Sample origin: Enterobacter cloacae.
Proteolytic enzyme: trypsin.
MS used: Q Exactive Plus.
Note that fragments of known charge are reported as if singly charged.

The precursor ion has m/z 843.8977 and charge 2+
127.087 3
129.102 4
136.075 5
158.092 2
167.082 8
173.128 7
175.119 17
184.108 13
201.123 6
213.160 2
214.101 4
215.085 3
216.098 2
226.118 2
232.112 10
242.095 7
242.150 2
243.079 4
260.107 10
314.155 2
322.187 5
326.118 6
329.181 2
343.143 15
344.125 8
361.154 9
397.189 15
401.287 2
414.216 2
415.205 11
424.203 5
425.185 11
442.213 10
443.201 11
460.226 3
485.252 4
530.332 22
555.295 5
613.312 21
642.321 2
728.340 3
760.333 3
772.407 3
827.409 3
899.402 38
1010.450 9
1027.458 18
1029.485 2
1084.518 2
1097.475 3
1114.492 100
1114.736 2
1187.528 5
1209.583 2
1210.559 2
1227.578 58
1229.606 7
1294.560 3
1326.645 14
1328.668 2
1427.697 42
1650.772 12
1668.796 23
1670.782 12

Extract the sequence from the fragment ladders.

For the precursor at m/z 843.8977 in charge state 2+, the neutral mass is 1685.781 Da.

From a start of water plus a proton (19.018), the y ions read from the C-terminal end:
y1 175.119: +156.101 = R
y2 322.187: +147.068 = F
y3 485.252: +163.065 = Y
y4 613.312: +128.060 = Q
y5 728.340: +115.028 = D
y7 899.402: +171.062 = possibly G + N (order not shown)
y8 1027.458: +128.056 = Q
y9 1114.492: +87.034 = S
y10 1227.578: +113.086 = L/I
y11 1326.645: +99.067 = V
y12 1427.697: +101.052 = T
Last y -> MH+ (whole peptide): 259.09 = possibly C(+57.02) + V, or M + Q (order not shown)

b series, N-terminal residue first, counted from a proton (1.007):
b2 260.107: +259.100 = possibly C(+57.02) + V, or M + Q (order not shown)
b3 361.154: +101.047 = T
b4 460.226: +99.072 = V

Together the steps give <259.100>TVLSQ<171.062>DQYFR, with each open stretch written as its mass. Leu and Ile weigh the same, so both are written L.

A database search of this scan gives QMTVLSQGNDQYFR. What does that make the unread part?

259.100 = QM (calculated 259.099)
171.062 = GN (calculated 171.064)
Its calculated mass is 1685.783 Da, and the precursor gives 1685.781.

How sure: almost certain
Labelled peaks: 175.119 [y(1)]; 322.187 [y(2)]; 485.252 [y(3)]; 613.312 [y(4)]; 728.340 [y(5)]; 899.402 [y(7)]; 1027.458 [y(8)]; 1114.492 [y(9)]; 1227.578 [y(10)]; 1326.645 [y(11)]; 1427.697 [y(12)]; 260.107 [b(2)]; 361.154 [b(3)]; 460.226 [b(4)]; 158.092 [y(1)-NH3]; 1097.475 [y(9)-NH3]; 1210.559 [y(10)-NH3]; 242.095 [b(2)-H2O]; 243.079 [b(2)-NH3]; 343.143 [b(3)-H2O]; 344.125 [b(3)-NH3]; 442.213 [b(4)-H2O]; 443.201 [b(4)-NH3]; 555.295 [b(5)-H2O]; 827.409 [b(8)-H2O]; 232.112 [a(2)]; 173.128 [internal-TV-CO]; 201.123 [internal-TV]; 213.160 [internal-VL]; 216.098 [internal-SQ]; 329.181 [internal-LSQ]; 136.075 [immonium Y]